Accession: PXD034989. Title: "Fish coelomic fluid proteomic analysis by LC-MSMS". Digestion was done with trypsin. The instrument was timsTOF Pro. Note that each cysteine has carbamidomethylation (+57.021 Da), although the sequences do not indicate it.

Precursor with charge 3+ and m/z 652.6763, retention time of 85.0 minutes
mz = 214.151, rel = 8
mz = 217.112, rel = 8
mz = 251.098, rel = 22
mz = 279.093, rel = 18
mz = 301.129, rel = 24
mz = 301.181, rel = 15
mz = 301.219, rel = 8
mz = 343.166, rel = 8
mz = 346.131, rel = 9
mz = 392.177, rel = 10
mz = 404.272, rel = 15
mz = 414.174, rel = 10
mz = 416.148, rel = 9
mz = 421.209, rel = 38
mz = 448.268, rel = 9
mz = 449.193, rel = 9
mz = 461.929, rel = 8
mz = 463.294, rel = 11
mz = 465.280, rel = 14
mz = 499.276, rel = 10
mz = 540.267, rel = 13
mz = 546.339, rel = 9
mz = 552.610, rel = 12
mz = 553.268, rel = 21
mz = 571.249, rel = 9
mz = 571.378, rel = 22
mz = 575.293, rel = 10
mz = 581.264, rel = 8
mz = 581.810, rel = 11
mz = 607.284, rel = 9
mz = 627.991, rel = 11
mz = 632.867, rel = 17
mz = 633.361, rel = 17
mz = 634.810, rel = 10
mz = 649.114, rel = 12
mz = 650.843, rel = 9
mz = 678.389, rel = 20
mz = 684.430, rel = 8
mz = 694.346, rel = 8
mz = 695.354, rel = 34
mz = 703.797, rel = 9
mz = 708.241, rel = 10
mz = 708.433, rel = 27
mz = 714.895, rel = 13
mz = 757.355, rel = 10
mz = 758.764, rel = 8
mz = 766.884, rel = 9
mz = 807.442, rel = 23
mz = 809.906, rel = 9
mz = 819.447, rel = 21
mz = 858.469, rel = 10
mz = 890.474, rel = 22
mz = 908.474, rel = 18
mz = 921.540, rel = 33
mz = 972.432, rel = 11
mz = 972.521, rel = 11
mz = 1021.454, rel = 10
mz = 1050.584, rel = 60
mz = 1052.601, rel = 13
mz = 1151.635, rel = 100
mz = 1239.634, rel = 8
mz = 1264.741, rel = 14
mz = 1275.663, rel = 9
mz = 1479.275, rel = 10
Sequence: GWGLDYLTENVHLITPK (90%)
Molecular formula: C91H138N22O26
Matched intensity: 34%
Bond coverage: 7 of 16
Precursor neutral mass: 1955.007 Da
Stretches of unproven order: G1-G3, L4-Y6, N10-V11, L13-K17
Ions assigned: 301.129: b3; 392.177: int(LDY); 465.280: int(HLIT); 571.378: y5; 632.867: y11^2+; 708.433: y6; 819.447: y14-H2O^2+; 921.540: y8; 1050.584: y9; 1151.635: y10; 1264.741: y11